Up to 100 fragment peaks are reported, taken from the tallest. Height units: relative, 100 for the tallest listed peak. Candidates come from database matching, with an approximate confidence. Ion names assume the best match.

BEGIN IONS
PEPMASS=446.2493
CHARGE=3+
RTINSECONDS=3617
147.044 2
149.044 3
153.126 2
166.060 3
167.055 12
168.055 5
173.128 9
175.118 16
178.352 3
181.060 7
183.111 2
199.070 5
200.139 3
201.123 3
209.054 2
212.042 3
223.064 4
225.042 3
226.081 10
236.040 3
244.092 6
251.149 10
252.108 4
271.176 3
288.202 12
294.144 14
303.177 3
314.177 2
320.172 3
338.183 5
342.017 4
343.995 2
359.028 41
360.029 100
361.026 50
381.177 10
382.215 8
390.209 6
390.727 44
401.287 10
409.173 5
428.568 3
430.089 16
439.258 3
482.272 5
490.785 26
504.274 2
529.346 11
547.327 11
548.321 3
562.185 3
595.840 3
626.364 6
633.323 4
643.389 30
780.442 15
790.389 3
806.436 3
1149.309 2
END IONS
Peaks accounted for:
175.118  y1
226.081  b2-H2O
244.092  b2
271.176  y2-NH3
288.202  y2
320.172  internal-SLH-H2O
338.183  internal-SLH
382.215  y6-NH3++
390.727  y6++
401.287  y3
482.272  y8-NH3++
490.785  y8++
529.346  y4
547.327  y9++
595.840  y10-NH3++
626.364  y5-NH3
643.389  y5
780.442  y6
790.389  b7-H2O
Candidate peptides:
- ENLSLHNQLIR | 99%
Molecular formula: C57H97N19O18 | Bond coverage: 8 of 10 | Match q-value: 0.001 | Stretches of unproven order: E1-N2, S4-L5

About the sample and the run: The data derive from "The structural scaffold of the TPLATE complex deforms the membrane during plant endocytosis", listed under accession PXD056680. This sample is of Arabidopsis thaliana origin. Purified TPLATE complex crosslinked with DSSO in solution, reduced, alkylated, Trypsin/LysC digested; nanoLC on 50 cm μPAC C18 column, Orbitrap Fusion Lumos data-dependent acquisition with stepped HCD. Peptides were produced with trypsin as the protease.